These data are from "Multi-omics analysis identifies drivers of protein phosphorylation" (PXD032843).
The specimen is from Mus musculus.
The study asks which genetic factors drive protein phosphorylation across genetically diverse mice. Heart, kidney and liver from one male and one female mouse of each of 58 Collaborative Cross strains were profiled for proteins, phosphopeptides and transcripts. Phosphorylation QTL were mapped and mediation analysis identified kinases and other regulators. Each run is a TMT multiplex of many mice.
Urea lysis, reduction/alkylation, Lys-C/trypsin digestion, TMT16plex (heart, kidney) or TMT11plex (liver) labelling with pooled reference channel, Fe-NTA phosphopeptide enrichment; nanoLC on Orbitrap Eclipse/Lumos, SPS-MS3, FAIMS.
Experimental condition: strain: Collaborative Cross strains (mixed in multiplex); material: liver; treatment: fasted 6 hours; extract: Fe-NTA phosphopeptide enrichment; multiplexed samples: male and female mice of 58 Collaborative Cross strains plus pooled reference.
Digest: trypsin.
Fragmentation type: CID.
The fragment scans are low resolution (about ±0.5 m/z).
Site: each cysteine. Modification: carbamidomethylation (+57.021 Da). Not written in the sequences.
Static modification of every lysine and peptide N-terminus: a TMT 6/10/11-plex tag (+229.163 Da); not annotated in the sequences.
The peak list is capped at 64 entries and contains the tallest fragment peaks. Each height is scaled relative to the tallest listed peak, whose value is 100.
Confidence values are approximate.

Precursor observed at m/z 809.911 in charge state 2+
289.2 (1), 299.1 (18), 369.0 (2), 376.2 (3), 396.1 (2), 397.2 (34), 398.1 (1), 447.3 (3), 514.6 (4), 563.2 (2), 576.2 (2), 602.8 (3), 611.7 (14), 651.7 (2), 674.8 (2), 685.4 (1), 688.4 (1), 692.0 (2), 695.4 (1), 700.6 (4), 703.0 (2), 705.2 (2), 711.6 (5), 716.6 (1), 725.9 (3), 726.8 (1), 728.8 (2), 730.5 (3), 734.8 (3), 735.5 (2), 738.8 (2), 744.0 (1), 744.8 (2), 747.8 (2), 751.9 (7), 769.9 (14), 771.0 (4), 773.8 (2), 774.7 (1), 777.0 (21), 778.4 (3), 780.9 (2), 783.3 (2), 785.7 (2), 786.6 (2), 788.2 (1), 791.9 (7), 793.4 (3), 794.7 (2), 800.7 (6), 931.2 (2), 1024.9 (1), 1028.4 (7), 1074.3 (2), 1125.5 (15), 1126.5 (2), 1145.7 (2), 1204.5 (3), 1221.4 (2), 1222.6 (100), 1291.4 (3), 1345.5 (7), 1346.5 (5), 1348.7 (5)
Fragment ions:
  376.2 y_1
  447.3 y_2
  1028.4 y_7
  1125.5 y_8
  1222.6 y_9
  611.7 y_9^2
  397.2 b_1
  1204.5 y_9-H2O
  602.8 y_9-H2O^2
  396.1 b_2-H3PO4
  398.1 b_1+i
  1126.5 y_8+i
Proposed peptide: S[Phospho]PPPPEEEAK, probability 0.99
Modified residues: phosphorylation on S1 | Calculated monoisotopic mass: 1617.8057 Da | Explained intensity: 51% | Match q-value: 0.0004 | Protein match: Heterogeneous nuclear ribonucleoprotein U-like protein 2 (Hnrnpul2, Q00PI9) | Location: 226-235 | Taxon: Mus musculus | Observed mass: 1617.807 Da